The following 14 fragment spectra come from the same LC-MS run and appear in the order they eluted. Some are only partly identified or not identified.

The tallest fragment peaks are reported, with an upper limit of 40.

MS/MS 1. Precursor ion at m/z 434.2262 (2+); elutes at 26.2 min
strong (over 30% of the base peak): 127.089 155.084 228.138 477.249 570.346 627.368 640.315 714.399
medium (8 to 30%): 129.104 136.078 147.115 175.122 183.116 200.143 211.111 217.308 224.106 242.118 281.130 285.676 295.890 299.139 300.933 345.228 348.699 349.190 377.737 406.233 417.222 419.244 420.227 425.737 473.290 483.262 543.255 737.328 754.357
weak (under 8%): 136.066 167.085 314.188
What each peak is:
ion	m/z
y6	640.315
y5	477.249
b2	228.138
y7	754.357
Imm-Y	136.078
y3	349.190
b2-NH3	211.111
y1	175.122
y4	420.227
y7-NH3	737.328
a2	200.143
Likeliest peptide: LNYGASSR
ID confidence: 99%
Modified residues: none
Precursor mass error: +15.2 ppm

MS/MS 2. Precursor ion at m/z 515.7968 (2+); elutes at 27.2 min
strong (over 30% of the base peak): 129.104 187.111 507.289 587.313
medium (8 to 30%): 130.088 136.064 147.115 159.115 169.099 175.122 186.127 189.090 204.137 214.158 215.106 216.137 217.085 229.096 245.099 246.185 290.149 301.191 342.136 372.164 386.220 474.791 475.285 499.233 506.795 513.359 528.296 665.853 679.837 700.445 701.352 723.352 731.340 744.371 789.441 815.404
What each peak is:
ion	m/z
y1	147.115
y4	513.359
y6	789.441
a2	214.158
b3-NH3	372.164
y1-NH3	130.088
y6-H2O++	386.220
Likeliest peptide: QIM[Oxidation]EPLRK
ID confidence: 90%
Modified residues: oxidation on M3
Precursor mass error: +14.5 ppm

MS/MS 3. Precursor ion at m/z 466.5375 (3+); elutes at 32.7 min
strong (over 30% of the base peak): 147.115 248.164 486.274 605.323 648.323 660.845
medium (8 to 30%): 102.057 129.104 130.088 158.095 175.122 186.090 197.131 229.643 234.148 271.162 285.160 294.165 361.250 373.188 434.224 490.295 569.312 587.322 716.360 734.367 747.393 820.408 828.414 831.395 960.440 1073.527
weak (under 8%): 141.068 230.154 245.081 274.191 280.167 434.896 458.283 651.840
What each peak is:
ion	m/z
y5	648.323
y1-NH3	158.095
y3	434.224
y1	175.122
b4++	245.081
Likeliest peptide: M[Oxidation]M[Oxidation]HGFNDVQMR
ID confidence: 85%
Alternative assignments: other 15%
Modified residues: oxidation on M1 and oxidation on M2
Precursor mass error: +15.8 ppm

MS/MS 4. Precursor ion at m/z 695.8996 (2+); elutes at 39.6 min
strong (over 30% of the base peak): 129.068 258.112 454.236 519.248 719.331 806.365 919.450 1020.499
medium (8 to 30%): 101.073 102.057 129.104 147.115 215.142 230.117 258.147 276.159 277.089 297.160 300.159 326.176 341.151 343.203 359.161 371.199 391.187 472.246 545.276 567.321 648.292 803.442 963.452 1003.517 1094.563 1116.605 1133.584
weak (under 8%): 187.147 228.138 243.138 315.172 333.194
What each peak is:
ion	m/z
b9	1003.517
y2-NH3	258.147
y1	147.115
b10	1116.605
b7	803.442
Likeliest peptide: KVVNNFTEALQK
ID confidence: 90%
Modified residues: none
Precursor mass error: +16.5 ppm

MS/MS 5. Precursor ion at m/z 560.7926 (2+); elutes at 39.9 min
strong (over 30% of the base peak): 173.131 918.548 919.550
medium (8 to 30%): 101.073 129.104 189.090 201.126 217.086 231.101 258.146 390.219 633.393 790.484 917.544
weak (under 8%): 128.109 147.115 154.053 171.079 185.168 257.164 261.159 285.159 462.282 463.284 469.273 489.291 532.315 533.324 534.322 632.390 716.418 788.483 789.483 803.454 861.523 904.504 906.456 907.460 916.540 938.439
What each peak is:
ion	m/z
a2	189.090
b2	217.086
y1-H2O	129.104
y3	390.219
y9	904.504
y7	716.418
y8	803.454
y1	147.115
y4	489.291
Likeliest peptide: SETSGVAVWGK
ID confidence: 90%
Modified residues: none
Precursor mass error: +13.0 ppm

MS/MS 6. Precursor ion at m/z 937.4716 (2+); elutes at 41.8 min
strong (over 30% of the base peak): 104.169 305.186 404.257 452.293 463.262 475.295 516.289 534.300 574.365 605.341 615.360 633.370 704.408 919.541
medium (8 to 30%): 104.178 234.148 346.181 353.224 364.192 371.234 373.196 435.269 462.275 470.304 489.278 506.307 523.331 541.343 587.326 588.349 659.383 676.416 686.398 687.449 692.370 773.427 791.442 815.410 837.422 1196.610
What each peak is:
ion	m/z
y3-NH3	346.181
y7	837.422
y15++	815.410
y11	1196.610
b3	373.196
y4	462.275
Likeliest peptide: MIQASFGSSKPYDVTSR
ID confidence: 90%
Modified residues: none
Precursor mass error: +13.1 ppm

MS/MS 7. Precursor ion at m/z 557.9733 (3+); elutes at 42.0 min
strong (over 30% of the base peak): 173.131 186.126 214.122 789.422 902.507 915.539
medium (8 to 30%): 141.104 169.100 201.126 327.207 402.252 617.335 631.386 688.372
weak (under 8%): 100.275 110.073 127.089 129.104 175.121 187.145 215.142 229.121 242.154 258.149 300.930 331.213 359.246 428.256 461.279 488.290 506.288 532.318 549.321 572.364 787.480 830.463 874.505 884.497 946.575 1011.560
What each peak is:
ion	m/z
a2	201.126
y4	402.252
y1	175.121
y6	572.364
b2	229.121
y9	830.463
Imm-H	110.073
y3	331.213
Likeliest peptide: VEYVHTINGSGLAVGR
ID confidence: 90%
Modified residues: none
Precursor mass error: +14.4 ppm
Likely interfering peptide: NVLTAEEIAR/2 at m/z 558.31, with b2 214.122, b3 327.207, y3 359.246, b4 428.256, y4 488.290, y5 617.335, y6 688.372, y7 789.422, y8 902.507

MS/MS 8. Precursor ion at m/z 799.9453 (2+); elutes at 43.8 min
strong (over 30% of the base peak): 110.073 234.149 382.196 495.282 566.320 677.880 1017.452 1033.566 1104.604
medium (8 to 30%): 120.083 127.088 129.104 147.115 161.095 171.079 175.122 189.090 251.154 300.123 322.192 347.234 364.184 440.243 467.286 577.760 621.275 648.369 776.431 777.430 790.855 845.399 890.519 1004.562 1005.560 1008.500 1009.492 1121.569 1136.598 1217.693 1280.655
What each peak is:
ion	m/z
b3	382.196
y10	1033.566
y11	1104.604
b5	566.320
Imm-H	110.073
b4	495.282
y13++	677.880
y2	234.149
int(IH)	251.154
y3	347.234
y12	1217.693
int(TS-H2O)	171.079
y1	147.115
int(TS)	189.090
int(HLA)	322.192
a4	467.286
int(TS-CO)	161.095
b3-H2O	364.184
y1-H2O	129.104
Likeliest peptide: MIHLAPNTSSSIISK
ID confidence: 99%
Modified residues: none
Precursor mass error: +16.4 ppm

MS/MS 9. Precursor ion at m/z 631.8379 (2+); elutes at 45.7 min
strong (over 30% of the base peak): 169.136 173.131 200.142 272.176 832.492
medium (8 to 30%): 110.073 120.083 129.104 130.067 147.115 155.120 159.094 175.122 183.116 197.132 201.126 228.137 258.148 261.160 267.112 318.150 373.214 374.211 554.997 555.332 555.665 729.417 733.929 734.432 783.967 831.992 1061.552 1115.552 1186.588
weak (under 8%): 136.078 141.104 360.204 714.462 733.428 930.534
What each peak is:
ion	m/z
Imm-H	110.073
y1	147.115
b2	267.112
y2-H2O	258.148
Imm-Y	136.078
Likeliest peptide: HELIMSYIEK
ID confidence: 60%
Alternative assignments: other 40%

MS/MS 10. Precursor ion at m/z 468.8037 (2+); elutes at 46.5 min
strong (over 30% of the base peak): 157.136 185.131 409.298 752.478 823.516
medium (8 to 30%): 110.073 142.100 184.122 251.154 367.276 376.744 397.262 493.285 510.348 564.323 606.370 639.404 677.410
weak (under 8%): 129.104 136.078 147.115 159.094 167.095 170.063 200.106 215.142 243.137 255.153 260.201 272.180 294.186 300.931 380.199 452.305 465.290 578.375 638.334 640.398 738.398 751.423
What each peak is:
ion	m/z
a2	157.136
y6	752.478
y7	823.516
b2	185.131
y4	510.348
y3	397.262
int(LELH)	493.285
int(LH)	251.154
Imm-H	110.073
b6	677.410
y6++	376.744
y1	147.115
y2	260.201
int(ELH)	380.199
y1-H2O	129.104
int(LE-CO)	215.142
int(LE)	243.137
Likeliest peptide: IALELHLK
ID confidence: 99%
Modified residues: none
Precursor mass error: +13.3 ppm

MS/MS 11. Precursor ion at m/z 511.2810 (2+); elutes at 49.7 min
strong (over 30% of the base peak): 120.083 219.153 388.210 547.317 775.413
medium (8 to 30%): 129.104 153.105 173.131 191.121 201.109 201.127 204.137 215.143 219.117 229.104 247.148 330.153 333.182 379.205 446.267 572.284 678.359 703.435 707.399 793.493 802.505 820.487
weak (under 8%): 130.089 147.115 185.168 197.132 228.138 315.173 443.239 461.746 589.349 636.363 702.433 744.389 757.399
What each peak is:
ion	m/z
Imm-F	120.083
y7	775.413
a2	219.153
y7++	388.210
y5	547.317
y6	678.359
y2	204.137
b2	247.148
int(PM-CO)	201.109
int(PMTLE)	572.284
int(PM)	229.104
y1-H2O	129.104
int(PMT)	330.153
y7-H2O++	379.205
int(TL)	215.143
y4	446.267
y3	333.182
y1	147.115
int(PMTL)	443.239
y3-H2O	315.173
y8++	461.746
y7-H2O	757.399
int(TL-H2O)	197.132
y1-NH3	130.089
Likeliest peptide: VFPMTLEGK
ID confidence: 99%
Modified residues: none
Precursor mass error: +15.7 ppm

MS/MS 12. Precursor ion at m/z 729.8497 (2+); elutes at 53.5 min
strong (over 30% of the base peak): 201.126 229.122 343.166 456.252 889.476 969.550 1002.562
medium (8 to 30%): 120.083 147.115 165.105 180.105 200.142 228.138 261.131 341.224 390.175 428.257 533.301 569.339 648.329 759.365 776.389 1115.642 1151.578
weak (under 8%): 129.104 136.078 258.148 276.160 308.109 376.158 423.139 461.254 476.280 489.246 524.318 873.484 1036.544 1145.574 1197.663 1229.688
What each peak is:
ion	m/z
Imm-F	120.083
y9	1151.578
y1	147.115
b2	308.109
b3	423.139
y7	873.484
y1-H2O	129.104
y8	1036.544
Imm-Y	136.078
Likeliest peptide: FC[Carbamidomethyl]DYSYYSILK
ID confidence: 90%
Modified residues: carbamidomethylation on C2
Precursor mass error: +21.3 ppm
Likely interfering peptide: DINIILQDGSIEK/2 at m/z 729.41, with b2 229.122, y2 276.160, b3 343.166, b4 456.252, y4 476.280, y5 533.301, b5 569.339, y6 648.329, y7 776.389, y8 889.476, y9 1002.562, y10 1115.642, y11 1229.688

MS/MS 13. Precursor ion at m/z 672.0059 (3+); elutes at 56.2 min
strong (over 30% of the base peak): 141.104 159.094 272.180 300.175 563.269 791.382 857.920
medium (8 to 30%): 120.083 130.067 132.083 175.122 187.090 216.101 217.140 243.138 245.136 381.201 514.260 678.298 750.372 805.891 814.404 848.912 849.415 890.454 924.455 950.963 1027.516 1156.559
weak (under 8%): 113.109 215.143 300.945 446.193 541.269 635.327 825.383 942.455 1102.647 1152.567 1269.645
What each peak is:
ion	m/z
y14++	857.920
a2	272.180
b2	300.175
y6	791.382
y4	563.269
Imm-W	159.094
y8	1027.516
y5	678.298
y12++	750.372
y15++	950.963
y7	890.454
y1	175.122
y9	1156.559
int(SQ)	216.101
y14-NH3++	849.415
y8++	514.260
y13-NH3++	805.891
y14-H2O++	848.912
y13++	814.404
int(EL)	243.138
y15-NH3++	942.455
y10	1269.645
int(SQTE)	446.193
int(EL-CO)	215.143
y10++	635.327
Likeliest peptide: IWSQTELEHVIDLC[Carbamidomethyl]DR
ID confidence: 99%
Modified residues: carbamidomethylation on C14
Precursor mass error: +16.5 ppm

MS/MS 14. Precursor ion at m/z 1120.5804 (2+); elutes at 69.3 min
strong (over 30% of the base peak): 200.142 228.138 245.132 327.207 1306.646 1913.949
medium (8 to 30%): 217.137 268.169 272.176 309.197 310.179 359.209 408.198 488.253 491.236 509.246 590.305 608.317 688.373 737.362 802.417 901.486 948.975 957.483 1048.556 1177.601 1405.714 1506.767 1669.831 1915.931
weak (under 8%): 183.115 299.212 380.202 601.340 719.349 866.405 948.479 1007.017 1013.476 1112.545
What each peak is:
ion	m/z
b2	228.138
b3	327.207
a2	200.142
y11	1306.646
int(PF)	245.132
y16	1913.949
y3	359.209
y7	802.417
int(PFY)	408.198
y9	1048.556
y13	1506.767
y10	1177.601
int(PF-CO)	217.137
y8	901.486
int(PFYT)	509.246
y16++	957.483
y12	1405.714
y2	272.176
y6	688.373
y4	488.253
b3-NH3	310.179
y14	1669.831
b3-H2O	309.197
y16-NH3++	948.975
int(PFYTVE)	737.362
int(PFYTV)	608.317
y5	601.340
y16-H2O++	948.479
y17++	1007.017
a3	299.212
Likeliest peptide: NLVPFYTVEEFVNSLESPR
ID confidence: 99%
Modified residues: none
Precursor mass error: +13.5 ppm

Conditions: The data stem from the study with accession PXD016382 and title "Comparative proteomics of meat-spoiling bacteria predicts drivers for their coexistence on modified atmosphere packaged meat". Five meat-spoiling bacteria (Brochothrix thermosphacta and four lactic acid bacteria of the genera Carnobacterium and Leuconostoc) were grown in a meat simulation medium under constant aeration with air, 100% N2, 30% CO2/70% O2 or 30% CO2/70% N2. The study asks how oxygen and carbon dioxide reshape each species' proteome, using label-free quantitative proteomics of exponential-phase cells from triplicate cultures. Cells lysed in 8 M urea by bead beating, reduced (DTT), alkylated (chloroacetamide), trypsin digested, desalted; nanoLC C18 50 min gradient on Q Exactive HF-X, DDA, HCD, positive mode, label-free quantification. Sample conditions: material: bacterial cells; medium: meat simulation medium; time: exponential growth phase. Protease used: trypsin. How were the spectra acquired? On Q Exactive HF-X, using HCD.